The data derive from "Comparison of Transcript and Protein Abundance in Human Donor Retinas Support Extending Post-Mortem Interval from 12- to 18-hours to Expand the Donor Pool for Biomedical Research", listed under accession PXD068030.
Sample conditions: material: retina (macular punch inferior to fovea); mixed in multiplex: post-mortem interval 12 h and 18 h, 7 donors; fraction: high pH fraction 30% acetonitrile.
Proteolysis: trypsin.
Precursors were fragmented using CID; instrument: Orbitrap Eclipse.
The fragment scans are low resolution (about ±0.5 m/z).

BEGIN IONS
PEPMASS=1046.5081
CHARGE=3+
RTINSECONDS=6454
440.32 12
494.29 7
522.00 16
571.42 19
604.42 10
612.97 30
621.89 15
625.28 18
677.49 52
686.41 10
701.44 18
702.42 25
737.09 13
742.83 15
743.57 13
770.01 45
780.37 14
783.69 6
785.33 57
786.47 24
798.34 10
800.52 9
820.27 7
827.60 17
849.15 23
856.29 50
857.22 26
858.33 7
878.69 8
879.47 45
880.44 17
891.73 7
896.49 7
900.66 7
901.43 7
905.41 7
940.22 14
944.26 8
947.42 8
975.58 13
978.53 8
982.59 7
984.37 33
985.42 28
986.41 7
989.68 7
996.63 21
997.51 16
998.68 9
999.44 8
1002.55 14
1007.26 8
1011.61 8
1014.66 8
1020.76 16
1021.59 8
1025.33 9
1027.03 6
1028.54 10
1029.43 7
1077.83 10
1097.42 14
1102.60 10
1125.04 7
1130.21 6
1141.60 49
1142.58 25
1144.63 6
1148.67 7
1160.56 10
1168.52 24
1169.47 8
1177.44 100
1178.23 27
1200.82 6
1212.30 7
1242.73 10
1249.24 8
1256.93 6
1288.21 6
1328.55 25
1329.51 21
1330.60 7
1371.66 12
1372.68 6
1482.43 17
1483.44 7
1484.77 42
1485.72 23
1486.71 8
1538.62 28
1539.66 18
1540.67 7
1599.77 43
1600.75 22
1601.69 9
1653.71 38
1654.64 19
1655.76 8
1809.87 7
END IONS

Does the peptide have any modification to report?
Yes, it has a TMTpro tag on the N-terminus, oxidation on M2, carbamidomethylation on C15 and carbamidomethylation on C20.

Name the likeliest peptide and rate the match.
[+304.2071]-AM[+15.9949]GSIVYVTEIDPIC[+57.0215]ALQAC[+57.0215]MDGFR
Certainty: very strong
Not ruled out: none

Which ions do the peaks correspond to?
494.29 -> y4, 625.28 -> y5, 785.33 -> y6, 856.29 -> y7, 984.37 -> y8, 1097.42 -> y9, 1168.52 -> y10, 1328.55 -> y11, 1538.62 -> y13, 770.01 -> y13 2+, 1653.71 -> y14, 827.60 -> y14 2+, 1130.21 -> y19 2+, 780.37 -> b5, 879.47 -> b6, 571.42 -> b8 2+, 1242.73 -> b9, 1371.66 -> b10, 1484.77 -> b11, 1599.77 -> b12, 800.52 -> b12 2+, 849.15 -> b13 2+, 1809.87 -> b14, 905.41 -> b14 2+, 1077.83 -> b17 2+, 1177.44 -> b19 2+, 1482.43 -> b24 2+, 896.49 -> b14-H2O 2+, 1141.60 -> b8 or b18 2+, 786.47 -> y6 isotope, 857.22 -> y7 isotope, 880.44 -> b6 isotope, 1169.47 -> y10 isotope, 1329.51 -> y11 isotope, 1485.72 -> b11 isotope, 1539.66 -> y13 isotope, 1600.75 -> b12 isotope, 1654.64 -> y14 isotope